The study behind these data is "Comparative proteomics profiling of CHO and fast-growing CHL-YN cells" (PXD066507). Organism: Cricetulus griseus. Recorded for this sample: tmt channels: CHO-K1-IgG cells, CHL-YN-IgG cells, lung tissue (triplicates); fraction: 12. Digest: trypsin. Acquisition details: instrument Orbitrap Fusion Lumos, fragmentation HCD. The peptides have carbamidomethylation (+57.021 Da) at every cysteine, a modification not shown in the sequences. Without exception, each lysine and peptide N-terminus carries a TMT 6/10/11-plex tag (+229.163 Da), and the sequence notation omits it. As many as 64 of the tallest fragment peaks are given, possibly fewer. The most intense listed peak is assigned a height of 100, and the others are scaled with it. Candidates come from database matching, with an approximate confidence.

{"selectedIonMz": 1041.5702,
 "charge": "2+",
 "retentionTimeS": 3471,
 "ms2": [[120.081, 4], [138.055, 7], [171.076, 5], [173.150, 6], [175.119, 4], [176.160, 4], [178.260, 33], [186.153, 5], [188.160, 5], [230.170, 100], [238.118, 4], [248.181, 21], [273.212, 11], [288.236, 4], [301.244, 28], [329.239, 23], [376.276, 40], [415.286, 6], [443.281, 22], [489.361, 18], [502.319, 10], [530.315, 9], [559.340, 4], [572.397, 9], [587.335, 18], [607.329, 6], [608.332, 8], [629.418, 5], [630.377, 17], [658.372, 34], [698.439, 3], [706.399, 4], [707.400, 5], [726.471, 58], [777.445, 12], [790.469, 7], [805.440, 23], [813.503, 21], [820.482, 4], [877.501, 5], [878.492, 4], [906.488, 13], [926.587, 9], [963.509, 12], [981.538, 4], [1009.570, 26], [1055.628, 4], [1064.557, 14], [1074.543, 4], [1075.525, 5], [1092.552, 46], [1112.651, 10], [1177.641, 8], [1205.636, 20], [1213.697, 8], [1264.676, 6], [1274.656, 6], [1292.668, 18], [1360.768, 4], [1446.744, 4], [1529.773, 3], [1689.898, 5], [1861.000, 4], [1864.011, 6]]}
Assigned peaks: [(120.081, "Imm-F"), (230.170, "cleaved tag"), (301.244, "a1"), (329.239, "b1"), (376.276, "y1"), (415.286, "a2"), (443.281, "b2"), (489.361, "y2"), (502.319, "a3"), (530.315, "b3"), (559.340, "a4"), (572.397, "y3-CH4SO"), (587.335, "b4"), (629.418, "y4-CH4SO"), (630.377, "a5"), (658.372, "b5"), (726.471, "y5-CH4SO"), (777.445, "a6"), (790.469, "y5"), (805.440, "b6"), (813.503, "y6-CH4SO"), (877.501, "y6"), (878.492, "a7"), (906.488, "b7"), (926.587, "y7-CH4SO"), (963.509, "b8"), (1009.570, "precursor-CH4SO(2+)"), (1055.628, "y8-CH4SO"), (1064.557, "a9"), (1074.543, "b9-H2O"), (1075.525, "b9-NH3"), (1092.552, "b9"), (1112.651, "y9-CH4SO"), (1177.641, "a10"), (1205.636, "b10"), (1213.697, "y10-CH4SO"), (1264.676, "a11"), (1274.656, "b11-H2O"), (1292.668, "b11"), (1360.768, "y11-CH4SO"), (1446.744, "b13"), (1529.773, "b14-CH4SO"), (1689.898, "y15-CH4SO")]
Best candidate: VNSGAFTGEISPGM(+15.99)IK (confidence 99%)
Modified residues: oxidation on M14
Mass error: +1.2 ppm
Backbone bonds with an ion: 14 of 15
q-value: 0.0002
Precursor neutral mass: 2081.126 Da